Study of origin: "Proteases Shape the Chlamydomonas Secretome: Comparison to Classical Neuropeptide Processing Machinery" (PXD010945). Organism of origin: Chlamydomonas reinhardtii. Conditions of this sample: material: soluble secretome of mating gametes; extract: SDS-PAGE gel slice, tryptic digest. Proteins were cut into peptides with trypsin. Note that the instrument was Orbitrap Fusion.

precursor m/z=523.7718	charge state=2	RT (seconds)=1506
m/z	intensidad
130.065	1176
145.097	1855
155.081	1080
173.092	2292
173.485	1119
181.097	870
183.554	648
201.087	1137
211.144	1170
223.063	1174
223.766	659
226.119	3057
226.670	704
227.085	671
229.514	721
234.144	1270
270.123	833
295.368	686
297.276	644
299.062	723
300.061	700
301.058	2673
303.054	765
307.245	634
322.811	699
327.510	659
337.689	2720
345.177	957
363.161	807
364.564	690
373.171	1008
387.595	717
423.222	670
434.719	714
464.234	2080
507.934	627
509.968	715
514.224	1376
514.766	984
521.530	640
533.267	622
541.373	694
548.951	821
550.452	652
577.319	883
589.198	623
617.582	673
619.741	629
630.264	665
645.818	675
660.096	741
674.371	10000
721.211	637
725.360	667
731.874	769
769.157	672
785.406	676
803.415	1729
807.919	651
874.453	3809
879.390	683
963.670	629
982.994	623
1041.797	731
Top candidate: ATAEPITESK
Reliability: 0.99
Lower-ranked matches: none in contention
PTMs: none
Calculated mass: 1045.5292 Da
Precursor mass error: -0.1 ppm
Matched intensity: 50%
Bonds covered: 6 of 9
Source protein: Ferredoxin-thioredoxin reductase catalytic chain, chloroplastic (CHLRE_03g193950v5, A8IWK2)
Residues: 28-37
Observed mass: 1045.529 Da
Order not shown by the fragments: A1-T2, T7-E8, S9-K10
Fragment matches: 234.14 (y2), 464.23 (y4), 577.32 (y5), 674.37 (y6), 337.69 (y6^2+), 803.42 (y7), 874.45 (y8), 173.09 (b2), 373.17 (b4), 345.18 (y3-H2O), 785.41 (y7-H2O), 155.08 (b2-H2O), 226.12 (b3-H2O), 145.10 (a2), 514.77 (prec-H2O^2+), 201.09 (AE internal), 211.14 (PI internal)